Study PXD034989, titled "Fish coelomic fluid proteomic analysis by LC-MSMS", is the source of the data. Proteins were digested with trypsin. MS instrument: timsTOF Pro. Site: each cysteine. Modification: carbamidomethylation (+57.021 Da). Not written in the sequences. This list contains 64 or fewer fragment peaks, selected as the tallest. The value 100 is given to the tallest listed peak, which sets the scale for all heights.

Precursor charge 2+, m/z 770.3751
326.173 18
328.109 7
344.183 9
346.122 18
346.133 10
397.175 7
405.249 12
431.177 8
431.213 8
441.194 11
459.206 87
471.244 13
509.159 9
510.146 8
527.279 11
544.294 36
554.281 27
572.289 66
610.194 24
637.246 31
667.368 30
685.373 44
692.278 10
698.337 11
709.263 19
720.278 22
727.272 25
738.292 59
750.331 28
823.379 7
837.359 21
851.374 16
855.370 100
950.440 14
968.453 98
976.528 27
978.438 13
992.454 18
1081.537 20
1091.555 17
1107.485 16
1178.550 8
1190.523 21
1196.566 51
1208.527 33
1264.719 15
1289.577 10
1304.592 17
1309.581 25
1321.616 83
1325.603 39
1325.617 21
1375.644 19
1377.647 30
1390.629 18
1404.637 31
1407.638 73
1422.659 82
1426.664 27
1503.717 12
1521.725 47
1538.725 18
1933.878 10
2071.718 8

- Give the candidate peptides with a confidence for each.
  LTEDIIKYDDDTV
Assignment confidence: 99%
Alternative assignments: none found

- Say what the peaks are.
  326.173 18 b3-H2O
328.109 7 none
344.183 9 b3
346.122 18 int TED
346.133 10 none
397.175 7 none
405.249 12 int IKY
431.177 8 y4-H2O
431.213 8 a4
441.194 11 b4-H2O
459.206 87 b4
471.244 13 int EDII
509.159 9 none
510.146 8 none
527.279 11 none
544.294 36 a5
554.281 27 b5-H2O
572.289 66 b5
610.194 24 none
637.246 31 none
667.368 30 b6-H2O
685.373 44 b6
692.278 10 none
698.337 11 none
709.263 19 y6-H2O
720.278 22 none
727.272 25 y6
738.292 59 none
750.331 28 none
823.379 7 none
837.359 21 y7-H2O
851.374 16 none
855.370 100 y7
950.440 14 y8-H2O
968.453 98 y8
976.528 27 b8
978.438 13 none
992.454 18 none
1081.537 20 y9
1091.555 17 b9
1107.485 16 none
1178.550 8 y10-H2O
1190.523 21 none
1196.566 51 y10
1208.527 33 none
1264.719 15 none
1289.577 10 none
1304.592 17 b11-NH3
1309.581 25 none
1321.616 83 b11
1325.603 39 none
1325.617 21 y11
1375.644 19 none
1377.647 30 none
1390.629 18 none
1404.637 31 b12-H2O
1407.638 73 none
1422.659 82 b12
1426.664 27 y12
1503.717 12 none
1521.725 47 none
1538.725 18 none
1933.878 10 none
2071.718 8 none

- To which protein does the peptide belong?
  Vitamin D-binding protein (A0A8C2GPI0, Cyprinus carpio), residues 474 to 486 (other genes whose proteins hold it: 7).

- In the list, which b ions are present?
  b3, b4, b5, b6, b8, b9, b11 and b12.

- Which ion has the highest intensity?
  At m/z 855.370 the ion is y7, which denotes the last 7 residues (KYDDDTV), charge 1+.

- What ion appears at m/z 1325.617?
  That's y11 at m/z 1325.617, in other words the last 11 residues (EDIIKYDDDTV), charge 1+.